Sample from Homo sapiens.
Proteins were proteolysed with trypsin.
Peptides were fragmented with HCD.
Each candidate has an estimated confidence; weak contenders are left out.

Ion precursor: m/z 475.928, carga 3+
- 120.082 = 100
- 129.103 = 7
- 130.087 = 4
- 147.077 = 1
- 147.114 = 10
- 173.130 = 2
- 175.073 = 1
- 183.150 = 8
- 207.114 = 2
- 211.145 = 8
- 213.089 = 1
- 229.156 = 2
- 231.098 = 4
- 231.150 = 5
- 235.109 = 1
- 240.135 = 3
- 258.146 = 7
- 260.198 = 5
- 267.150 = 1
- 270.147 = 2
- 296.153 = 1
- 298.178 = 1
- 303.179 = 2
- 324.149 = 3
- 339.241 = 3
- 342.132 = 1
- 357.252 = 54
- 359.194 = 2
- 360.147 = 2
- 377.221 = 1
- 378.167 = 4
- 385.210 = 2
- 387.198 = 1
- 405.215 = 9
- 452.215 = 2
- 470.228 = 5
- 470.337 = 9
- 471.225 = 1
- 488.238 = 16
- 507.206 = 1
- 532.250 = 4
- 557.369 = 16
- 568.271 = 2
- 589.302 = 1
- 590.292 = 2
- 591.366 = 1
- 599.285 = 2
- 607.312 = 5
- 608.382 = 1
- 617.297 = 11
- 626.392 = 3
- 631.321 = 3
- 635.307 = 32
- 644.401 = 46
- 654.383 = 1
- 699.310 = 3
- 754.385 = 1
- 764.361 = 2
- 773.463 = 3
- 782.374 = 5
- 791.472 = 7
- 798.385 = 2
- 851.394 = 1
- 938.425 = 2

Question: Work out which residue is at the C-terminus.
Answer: K (lysine).

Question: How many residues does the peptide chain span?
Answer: Number of residues: 12.

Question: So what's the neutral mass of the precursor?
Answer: Neutral mass = 3 × (m/z − 1.00728) = 1424.762 Da.

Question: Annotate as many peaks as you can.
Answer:
  147.114 y1
  260.198 y2
  357.252 y3
  470.337 y4
  557.369 y5
  644.401 y6
  791.472 y7
  258.146 b2
  359.194 b3
  488.238 b4
  635.307 b5
  782.374 b6
  129.103 y1-18
  130.087 y1-17
  339.241 y3-18
  626.392 y6-18
  773.463 y7-18
  240.135 b2-18
  470.228 b4-18
  617.297 b5-18
  764.361 b6-18
  851.394 b7-18
  938.425 b8-18
  607.312 a5
  754.385 a6
  147.077 int. SS-28
  175.073 int. SS
  183.150 int. LP-28
  207.114 int. FS-28
  211.145 int. LP
  213.089 int. ET-18
  231.098 int. ET
  235.109 int. FS
  298.178 int. SLP
  378.167 int. TEF
  385.210 int. SSLP
  120.082 F immonium

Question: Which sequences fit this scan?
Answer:
#1 KETEFFSSLPLK (very high)

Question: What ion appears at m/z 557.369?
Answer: The identity of the m/z 557.369 peak is y5: the last 5 residues (SLPLK), charge 1+.

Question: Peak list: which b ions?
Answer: b2, b3, b4, b5 and b6.